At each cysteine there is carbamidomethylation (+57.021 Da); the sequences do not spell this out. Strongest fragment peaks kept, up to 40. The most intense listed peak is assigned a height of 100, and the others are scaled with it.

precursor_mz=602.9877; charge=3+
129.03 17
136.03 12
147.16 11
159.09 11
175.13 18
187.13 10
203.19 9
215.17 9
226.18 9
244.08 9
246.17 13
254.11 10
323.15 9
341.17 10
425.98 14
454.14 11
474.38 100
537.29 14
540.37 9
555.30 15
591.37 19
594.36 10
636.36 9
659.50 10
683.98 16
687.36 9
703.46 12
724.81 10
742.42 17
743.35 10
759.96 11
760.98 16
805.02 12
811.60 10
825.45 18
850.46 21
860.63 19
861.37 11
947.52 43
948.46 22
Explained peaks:
y1: 147.16
y7: 850.46
y7^2+: 425.98
y8: 947.52
y8^2+: 474.38
b2: 175.13
y2-17: 244.08
y5-18: 636.36
y16^2+ or b9: 860.63
y8 isotope: 948.46
Potential peptides:
1. SSMPGVSLTPPVFVFNK (strong, 90%)
Modified residues: none | Error: +1.5 ppm | Cleavages seen: 4 of 16 | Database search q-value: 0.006 | Protein match: Transmembrane and coiled-coil domain protein 3 (Tmcc3, Q8R310) | Taxon: Mus musculus | Stretches of unproven order: M3-T9, P11-N16

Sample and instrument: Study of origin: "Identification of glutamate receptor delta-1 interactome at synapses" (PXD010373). The sample originates from Mus musculus. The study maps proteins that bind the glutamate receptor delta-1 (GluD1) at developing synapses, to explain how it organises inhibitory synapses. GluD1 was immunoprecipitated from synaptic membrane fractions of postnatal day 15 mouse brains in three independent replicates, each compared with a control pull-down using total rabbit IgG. Conditions of this sample: strain: Swiss; material: brain synaptic membrane fraction; time: postnatal day 15; extract: immunoprecipitation, on-bead tryptic digest. Protease: trypsin. Instrument = Orbitrap Fusion Lumos; fragmentation = HCD. Fragments were measured at unit resolution, so match them within 0.5 m/z.